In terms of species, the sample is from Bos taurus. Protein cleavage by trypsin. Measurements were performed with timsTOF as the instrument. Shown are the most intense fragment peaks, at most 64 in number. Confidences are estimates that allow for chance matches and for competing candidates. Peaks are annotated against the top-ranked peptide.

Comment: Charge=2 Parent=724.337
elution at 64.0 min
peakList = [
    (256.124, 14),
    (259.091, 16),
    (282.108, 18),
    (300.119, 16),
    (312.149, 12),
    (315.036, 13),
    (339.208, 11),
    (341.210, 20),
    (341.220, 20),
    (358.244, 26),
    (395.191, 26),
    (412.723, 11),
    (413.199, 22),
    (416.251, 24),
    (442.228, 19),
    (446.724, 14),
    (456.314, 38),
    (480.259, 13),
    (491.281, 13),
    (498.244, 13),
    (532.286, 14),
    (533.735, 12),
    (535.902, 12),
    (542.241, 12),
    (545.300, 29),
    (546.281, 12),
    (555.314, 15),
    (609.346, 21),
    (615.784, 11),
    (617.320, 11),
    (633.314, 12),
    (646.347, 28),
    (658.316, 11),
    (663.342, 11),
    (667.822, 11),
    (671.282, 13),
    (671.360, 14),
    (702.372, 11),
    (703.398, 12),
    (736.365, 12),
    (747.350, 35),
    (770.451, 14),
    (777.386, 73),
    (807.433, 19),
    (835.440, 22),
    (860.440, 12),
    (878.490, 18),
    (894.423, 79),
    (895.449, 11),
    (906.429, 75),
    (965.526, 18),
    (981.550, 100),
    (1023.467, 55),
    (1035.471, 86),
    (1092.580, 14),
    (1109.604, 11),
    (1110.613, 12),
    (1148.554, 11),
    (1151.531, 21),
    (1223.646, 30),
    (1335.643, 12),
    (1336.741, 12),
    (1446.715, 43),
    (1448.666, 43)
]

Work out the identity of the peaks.
y5 545.300 | y6 646.347 | y7 777.386 | y8 906.429 | y9 1035.471 | y10 1148.554 | b3 300.119 | b4 413.199 | b5 542.241 | b6 671.282 | b3-H2O 282.108 | b4-H2O 395.191

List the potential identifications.
DPSLEEMTEAAVR
P(correct): 0.99

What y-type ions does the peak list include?
y5, y6, y7, y8, y9 and y10.

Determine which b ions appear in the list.
b3, b4, b5 and b6.

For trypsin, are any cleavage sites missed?
None present.